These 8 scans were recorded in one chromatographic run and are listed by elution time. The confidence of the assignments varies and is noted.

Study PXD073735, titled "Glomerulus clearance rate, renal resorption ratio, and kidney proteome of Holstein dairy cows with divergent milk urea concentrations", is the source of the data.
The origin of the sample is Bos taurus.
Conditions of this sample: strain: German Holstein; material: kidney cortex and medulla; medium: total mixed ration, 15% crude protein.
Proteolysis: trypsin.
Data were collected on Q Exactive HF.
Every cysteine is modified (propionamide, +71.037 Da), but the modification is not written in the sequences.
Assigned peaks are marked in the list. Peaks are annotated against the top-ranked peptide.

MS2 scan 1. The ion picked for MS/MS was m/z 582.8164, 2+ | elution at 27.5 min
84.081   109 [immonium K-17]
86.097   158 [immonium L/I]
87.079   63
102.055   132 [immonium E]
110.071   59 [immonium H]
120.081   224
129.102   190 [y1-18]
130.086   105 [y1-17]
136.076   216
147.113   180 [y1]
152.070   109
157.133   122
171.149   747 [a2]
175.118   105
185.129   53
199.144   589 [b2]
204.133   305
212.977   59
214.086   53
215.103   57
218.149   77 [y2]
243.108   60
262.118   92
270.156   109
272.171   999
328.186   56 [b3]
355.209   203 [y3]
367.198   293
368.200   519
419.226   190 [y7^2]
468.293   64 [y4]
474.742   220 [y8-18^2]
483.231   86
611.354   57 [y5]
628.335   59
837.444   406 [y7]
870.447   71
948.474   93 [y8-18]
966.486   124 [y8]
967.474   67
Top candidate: VVEPEE[Methyl]IHAK
How sure: moderate, 80%
Runners-up: VVEPE[Methyl]EIHAK (very weak, 10%)

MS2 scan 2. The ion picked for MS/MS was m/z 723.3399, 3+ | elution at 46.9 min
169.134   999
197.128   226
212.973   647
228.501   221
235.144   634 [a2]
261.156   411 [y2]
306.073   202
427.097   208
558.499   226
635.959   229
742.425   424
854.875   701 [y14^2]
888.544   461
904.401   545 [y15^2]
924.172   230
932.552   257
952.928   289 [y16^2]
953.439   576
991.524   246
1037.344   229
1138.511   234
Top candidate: VYPVAEIQEAHEYM[Oxidation]ETNK isolated at M+1
How sure: weak, 60%
Runners-up: other (weak, 40%)

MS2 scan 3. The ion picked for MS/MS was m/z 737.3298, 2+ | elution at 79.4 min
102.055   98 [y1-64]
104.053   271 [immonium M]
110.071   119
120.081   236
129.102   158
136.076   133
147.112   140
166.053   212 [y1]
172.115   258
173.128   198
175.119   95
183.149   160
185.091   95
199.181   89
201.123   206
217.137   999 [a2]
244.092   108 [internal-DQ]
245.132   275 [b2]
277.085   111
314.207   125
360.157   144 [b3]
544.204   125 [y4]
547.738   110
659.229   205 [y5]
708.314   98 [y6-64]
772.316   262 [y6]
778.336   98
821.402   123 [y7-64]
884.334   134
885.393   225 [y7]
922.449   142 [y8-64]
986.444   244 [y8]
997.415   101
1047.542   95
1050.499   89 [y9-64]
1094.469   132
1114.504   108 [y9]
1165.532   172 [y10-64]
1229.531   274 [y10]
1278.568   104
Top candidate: MLDQTLLDLNEM[Oxidation] with a sodium ion in place of a proton (+21.982 Da); the site is not settled
How sure: strong, 90%
Runners-up: nothing close

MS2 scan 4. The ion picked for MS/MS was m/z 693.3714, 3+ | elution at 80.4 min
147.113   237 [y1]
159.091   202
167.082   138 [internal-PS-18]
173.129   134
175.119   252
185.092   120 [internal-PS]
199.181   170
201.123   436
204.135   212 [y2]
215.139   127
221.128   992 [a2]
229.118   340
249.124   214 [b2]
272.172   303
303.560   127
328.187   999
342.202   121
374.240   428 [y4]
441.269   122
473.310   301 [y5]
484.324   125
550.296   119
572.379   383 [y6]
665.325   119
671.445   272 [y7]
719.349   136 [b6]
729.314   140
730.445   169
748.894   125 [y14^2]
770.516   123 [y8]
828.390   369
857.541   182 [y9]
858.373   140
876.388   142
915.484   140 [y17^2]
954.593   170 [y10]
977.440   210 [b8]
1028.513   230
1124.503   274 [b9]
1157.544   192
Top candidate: TFYGLHE[Methyl]DFPSVVVVGLGK
How sure: moderate, 80%
Runners-up: TFYGLHED[Methyl]FPSVVVVGLGK (very weak, 10%)

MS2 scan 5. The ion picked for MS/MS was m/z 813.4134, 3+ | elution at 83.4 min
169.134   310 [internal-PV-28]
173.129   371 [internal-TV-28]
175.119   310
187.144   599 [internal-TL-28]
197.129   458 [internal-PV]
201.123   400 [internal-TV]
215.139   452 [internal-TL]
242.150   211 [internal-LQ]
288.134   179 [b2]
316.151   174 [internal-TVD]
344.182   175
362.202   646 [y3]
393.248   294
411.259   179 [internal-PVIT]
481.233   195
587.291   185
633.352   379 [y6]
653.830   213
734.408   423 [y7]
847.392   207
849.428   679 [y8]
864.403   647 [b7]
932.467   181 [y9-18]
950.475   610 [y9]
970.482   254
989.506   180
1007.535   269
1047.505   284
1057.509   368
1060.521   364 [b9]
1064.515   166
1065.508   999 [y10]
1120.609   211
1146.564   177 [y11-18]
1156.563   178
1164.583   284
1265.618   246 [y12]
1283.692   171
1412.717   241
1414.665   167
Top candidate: WTLQMGFPVITVDTN[Deamidated]TGTISQK
How sure: very strong, 99%
Runners-up: nothing close
Formula: C109H172N26O35S; Calculated mass: 2437.2199 Da; Bond coverage: 10 of 21

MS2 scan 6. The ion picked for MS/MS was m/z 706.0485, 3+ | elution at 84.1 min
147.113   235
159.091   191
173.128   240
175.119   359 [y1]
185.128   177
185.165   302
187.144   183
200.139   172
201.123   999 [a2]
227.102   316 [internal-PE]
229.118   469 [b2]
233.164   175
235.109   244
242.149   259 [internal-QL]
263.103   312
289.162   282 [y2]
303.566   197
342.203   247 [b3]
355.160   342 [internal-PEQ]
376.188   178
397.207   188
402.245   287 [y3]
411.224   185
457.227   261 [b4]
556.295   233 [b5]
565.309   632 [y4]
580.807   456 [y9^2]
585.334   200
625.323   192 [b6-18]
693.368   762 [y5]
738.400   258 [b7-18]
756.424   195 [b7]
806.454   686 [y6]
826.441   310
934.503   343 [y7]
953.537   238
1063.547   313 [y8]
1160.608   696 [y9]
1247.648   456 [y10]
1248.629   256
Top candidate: N[Deamidated]LIDVSLLSPEQLQYLNR
How sure: very strong, 98%
Runners-up: nothing close
Formula: C94H154N24O31; Calculated mass: 2115.1212 Da; Bond coverage: 15 of 17

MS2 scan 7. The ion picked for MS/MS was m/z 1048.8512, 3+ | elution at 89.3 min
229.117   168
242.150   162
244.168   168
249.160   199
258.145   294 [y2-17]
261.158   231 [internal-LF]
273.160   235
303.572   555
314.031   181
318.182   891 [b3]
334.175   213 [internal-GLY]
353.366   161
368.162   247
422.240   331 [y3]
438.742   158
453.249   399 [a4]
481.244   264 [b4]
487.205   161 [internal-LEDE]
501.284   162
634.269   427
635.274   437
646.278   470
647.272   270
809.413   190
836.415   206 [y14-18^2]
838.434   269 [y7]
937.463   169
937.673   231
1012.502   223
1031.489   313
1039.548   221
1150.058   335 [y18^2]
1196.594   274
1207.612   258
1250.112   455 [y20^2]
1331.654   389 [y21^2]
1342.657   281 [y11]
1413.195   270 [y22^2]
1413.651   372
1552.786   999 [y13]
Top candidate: FGLYYSLFEWFHPLFLEDESSLFQK isolated at M+2
How sure: strong, 90%
Runners-up: nothing close
Formula: C156H208N30O40; Calculated mass: 3141.5164 Da; Bond coverage: 8 of 24

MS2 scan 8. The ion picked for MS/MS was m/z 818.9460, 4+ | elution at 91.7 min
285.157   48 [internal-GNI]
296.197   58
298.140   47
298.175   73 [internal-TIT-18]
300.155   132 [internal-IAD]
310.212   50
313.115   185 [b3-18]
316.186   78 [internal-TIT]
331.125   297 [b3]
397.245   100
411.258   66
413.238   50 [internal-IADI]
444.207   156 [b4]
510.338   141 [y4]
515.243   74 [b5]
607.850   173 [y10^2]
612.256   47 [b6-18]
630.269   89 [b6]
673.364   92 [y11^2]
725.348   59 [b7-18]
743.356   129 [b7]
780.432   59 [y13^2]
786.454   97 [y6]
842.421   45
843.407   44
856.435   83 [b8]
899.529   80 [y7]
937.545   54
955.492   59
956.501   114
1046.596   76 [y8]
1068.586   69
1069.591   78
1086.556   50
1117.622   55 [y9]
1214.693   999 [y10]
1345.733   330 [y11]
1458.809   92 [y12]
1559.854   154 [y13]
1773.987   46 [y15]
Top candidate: DSQIADILSTAGNIVTITIMPAFIFEHIIK isolated at M+1
How sure: strong, 90%
Runners-up: DSQIADILSTAGN[Deamidated]IVTITIMPAFIFEHIIK (very weak, 10%)
Formula: C150H243N35O44S; Calculated mass: 3270.7574 Da; Bond coverage: 16 of 29